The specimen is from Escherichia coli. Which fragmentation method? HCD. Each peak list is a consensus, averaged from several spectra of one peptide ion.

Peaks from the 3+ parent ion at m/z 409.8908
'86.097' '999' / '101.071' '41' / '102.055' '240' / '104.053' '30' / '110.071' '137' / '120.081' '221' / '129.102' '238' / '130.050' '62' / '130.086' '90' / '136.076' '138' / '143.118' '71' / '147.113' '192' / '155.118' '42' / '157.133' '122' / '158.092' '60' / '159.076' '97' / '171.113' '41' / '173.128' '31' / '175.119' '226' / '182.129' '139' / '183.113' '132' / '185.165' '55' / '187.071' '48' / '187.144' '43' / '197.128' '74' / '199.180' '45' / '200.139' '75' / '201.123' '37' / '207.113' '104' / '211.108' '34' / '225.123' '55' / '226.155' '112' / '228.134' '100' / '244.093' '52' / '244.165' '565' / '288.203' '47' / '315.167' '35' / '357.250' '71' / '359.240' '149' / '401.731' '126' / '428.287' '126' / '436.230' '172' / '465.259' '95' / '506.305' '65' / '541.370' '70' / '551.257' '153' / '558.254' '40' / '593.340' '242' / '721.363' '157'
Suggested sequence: INSNEELALPK (prob. 0.99)
Molecular formula: C53H90N14O19
Matched intensity: 47%
Cleavages seen: 8 of 10
Taxon: Escherichia coli
Order taken from the database: I1-N2, N4-E5
Peaks accounted for:
'86.097' '999' L/I immonium / '101.071' '41' unassigned / '102.055' '240' E immonium / '104.053' '30' unassigned / '110.071' '137' unassigned / '120.081' '221' unassigned / '129.102' '238' y1-H2O / '130.050' '62' unassigned / '130.086' '90' y1-NH3 / '136.076' '138' unassigned / '143.118' '71' unassigned / '147.113' '192' y1 / '155.118' '42' unassigned / '157.133' '122' unassigned / '158.092' '60' unassigned / '159.076' '97' unassigned / '171.113' '41' unassigned / '173.128' '31' unassigned / '175.119' '226' unassigned / '182.129' '139' unassigned / '183.113' '132' unassigned / '185.165' '55' unassigned / '187.071' '48' unassigned / '187.144' '43' unassigned / '197.128' '74' unassigned / '199.180' '45' unassigned / '200.139' '75' a2 / '201.123' '37' unassigned / '207.113' '104' unassigned / '211.108' '34' b2-NH3 / '225.123' '55' unassigned / '226.155' '112' y2-H2O / '228.134' '100' b2 / '244.093' '52' unassigned / '244.165' '565' y2 / '288.203' '47' unassigned / '315.167' '35' b3 / '357.250' '71' y3 / '359.240' '149' unassigned / '401.731' '126' unassigned / '428.287' '126' y4 / '436.230' '172' unassigned / '465.259' '95' unassigned / '506.305' '65' unassigned / '541.370' '70' y5 / '551.257' '153' unassigned / '558.254' '40' b5 / '593.340' '242' unassigned / '721.363' '157' unassigned